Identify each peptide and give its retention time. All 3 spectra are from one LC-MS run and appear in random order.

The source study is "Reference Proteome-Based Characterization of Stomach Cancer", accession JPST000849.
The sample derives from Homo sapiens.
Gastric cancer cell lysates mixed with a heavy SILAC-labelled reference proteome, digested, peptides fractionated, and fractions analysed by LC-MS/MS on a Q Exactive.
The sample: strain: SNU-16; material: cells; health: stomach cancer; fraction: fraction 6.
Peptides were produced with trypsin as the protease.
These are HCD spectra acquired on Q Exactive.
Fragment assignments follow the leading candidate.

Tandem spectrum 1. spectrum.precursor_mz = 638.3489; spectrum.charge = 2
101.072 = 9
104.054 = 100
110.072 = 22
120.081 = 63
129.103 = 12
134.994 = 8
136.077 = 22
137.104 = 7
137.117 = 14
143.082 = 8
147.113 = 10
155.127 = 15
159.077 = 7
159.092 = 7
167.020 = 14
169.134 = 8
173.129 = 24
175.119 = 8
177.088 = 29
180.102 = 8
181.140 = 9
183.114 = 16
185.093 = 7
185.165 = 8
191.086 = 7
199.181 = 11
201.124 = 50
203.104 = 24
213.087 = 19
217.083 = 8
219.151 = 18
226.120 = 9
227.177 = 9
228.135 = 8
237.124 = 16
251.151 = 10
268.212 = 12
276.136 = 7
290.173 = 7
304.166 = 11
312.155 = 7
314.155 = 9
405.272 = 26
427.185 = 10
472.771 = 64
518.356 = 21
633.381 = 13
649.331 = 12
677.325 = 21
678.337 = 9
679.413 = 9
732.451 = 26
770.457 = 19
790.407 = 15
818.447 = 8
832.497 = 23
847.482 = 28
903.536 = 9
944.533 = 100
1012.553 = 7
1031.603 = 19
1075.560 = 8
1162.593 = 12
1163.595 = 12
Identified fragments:
y1 +K(+8) 155.127
y2 +L 268.212
y3 +H 405.272
y4 +L 518.356
y5 +D 633.381
y6 +V 732.451
y7 +D 847.482
y8 +P 944.533
y8²⁺ 472.771
b2 +IS 201.124
y1-H2O 137.117
b2-H2O 183.114
b3-H2O 314.155
a2 173.129
internal PD-CO 185.093
internal PD 213.087
internal LH 251.151
internal PDV 312.155
internal PDVD 427.185
internal PDVDLH 677.325
imm. M 104.054
imm. H 110.072
Possible peptides:
1. ISMPDVDLHLK(+8) (confident)
tR = 77.0 min

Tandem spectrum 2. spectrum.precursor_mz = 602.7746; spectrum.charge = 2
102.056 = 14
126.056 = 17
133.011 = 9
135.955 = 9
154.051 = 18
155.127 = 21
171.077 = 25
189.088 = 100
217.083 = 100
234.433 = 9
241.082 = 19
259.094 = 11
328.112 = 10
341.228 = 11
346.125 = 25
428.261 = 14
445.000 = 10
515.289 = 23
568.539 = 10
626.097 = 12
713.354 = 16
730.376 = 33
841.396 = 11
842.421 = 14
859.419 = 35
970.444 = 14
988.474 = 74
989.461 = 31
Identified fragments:
y1 +K(+8) 155.127
y3 +SV 341.228
y4 +S 428.261
y5 +S 515.289
y7 +QS 730.376
y8 +E 859.419
y9 +E 988.474
b2 +SE 217.083
b3 +E 346.125
y7-NH3 713.354
b3-H2O 328.112
a2 189.088
internal EE-H2O 241.082
internal EE 259.094
imm. E 102.056
Possible peptides:
1. SEEEQSSSSVK(+8) (confident)
tR = 6.7 min

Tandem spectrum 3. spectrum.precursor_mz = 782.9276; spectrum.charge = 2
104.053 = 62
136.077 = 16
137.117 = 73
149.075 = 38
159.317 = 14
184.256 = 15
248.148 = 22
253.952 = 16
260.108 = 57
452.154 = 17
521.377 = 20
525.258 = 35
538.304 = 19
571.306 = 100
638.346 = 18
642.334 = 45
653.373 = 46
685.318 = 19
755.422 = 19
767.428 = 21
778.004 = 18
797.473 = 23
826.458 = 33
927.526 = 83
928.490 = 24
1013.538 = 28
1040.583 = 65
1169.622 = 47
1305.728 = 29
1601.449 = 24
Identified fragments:
y5 571.306
y6 +A 642.334
y7 +L 755.422
y8 +A 826.458
y10 +IT 1040.583
y11 +E 1169.622
y12 +K(+8) 1305.728
y12²⁺ 653.373
b2 +MQ 260.108
b4 +K(+8)E 525.258
b5 +I 638.346
y1-H2O 137.117
imm. M 104.053
Possible peptides:
1. MQK(+8)EITALAPSTMK(+8) (confident)
tR = 50.6 min